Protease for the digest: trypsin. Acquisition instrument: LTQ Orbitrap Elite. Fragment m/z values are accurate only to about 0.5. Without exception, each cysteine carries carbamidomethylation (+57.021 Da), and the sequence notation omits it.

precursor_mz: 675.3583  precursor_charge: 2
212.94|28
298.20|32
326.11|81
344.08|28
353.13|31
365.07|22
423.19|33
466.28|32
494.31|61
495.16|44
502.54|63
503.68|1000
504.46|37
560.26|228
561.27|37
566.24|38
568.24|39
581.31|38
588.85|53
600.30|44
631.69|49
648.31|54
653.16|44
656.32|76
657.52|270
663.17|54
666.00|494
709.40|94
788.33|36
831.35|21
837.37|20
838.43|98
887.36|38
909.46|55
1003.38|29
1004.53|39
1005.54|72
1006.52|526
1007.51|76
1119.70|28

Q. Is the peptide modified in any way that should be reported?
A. Yes, the peptide bears a SILAC label on K12.

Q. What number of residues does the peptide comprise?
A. Number of residues: 12.

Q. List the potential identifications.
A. ETLPAEQDLTTK(+4.03) (99%)

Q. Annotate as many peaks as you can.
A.
ion	m/z
b2-H2O	212.94
b3-H2O	326.11
b3	344.08
y3	353.13
b4-H2O	423.19
y4	466.28
b5-H2O	494.31
y9++	503.68
y10++	560.26
y5	581.31
prec-H2O++	666.00
y6	709.40
y7	838.43
y8	909.46
y9	1006.52
y9 M+1	1007.51
y10	1119.70

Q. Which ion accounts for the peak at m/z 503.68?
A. The m/z 503.68 peak is y9++, meaning the last 9 residues (PAEQDLTTK), charge 2+.

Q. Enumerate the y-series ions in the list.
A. y3, y4, y5, y6, y7, y8, y9 and y10.

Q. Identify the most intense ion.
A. m/z 503.68 is labelled y9++, which refers to the last 9 residues (PAEQDLTTK), charge 2+.

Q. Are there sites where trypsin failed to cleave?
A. Count: 0.